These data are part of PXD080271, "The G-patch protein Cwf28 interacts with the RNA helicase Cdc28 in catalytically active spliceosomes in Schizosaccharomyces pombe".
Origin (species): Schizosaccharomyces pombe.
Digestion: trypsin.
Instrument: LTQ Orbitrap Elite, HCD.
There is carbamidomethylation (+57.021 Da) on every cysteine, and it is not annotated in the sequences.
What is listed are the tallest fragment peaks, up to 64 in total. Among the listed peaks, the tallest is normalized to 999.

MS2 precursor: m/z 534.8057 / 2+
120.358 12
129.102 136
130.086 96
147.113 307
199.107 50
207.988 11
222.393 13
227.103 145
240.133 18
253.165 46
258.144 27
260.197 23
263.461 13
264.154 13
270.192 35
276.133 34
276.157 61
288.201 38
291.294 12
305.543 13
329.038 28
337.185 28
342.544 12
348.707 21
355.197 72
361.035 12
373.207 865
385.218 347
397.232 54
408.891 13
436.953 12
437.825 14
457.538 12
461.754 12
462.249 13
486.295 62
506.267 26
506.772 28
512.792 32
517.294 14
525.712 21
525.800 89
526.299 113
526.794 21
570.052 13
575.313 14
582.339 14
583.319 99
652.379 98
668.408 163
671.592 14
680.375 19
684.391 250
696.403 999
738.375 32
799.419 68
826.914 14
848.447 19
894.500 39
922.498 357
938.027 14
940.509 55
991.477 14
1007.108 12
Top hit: LRDPTLPEK
Estimated confidence: firm, 99%
Modifications: none
Monoisotopic mass: 1067.5975 Da
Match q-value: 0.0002
Protein: Elongator complex protein 1 (elp1, O59704)
Residues: 189-197
Residues whose order the peaks leave open: L1-R2, P4-T5
What each peak is: 129.102 -> y1-H2O, 130.086 -> y1-NH3, 147.113 -> y1, 199.107 -> internal PT, 227.103 -> internal PE, 253.165 -> b2-NH3, 258.144 -> y2-H2O, 270.192 -> b2, 276.157 -> y2, 348.707 -> b6++, 355.197 -> y3-H2O, 373.207 -> y3, 385.218 -> b3, 397.232 -> b7++, 461.754 -> b8++, 486.295 -> y4, 525.800 -> p-H2O++, 526.299 -> p-H2O++ iso1, 583.319 -> b5, 668.408 -> a6, 684.391 -> y6, 696.403 -> b6, 799.419 -> y7, 894.500 -> a8, 922.498 -> b8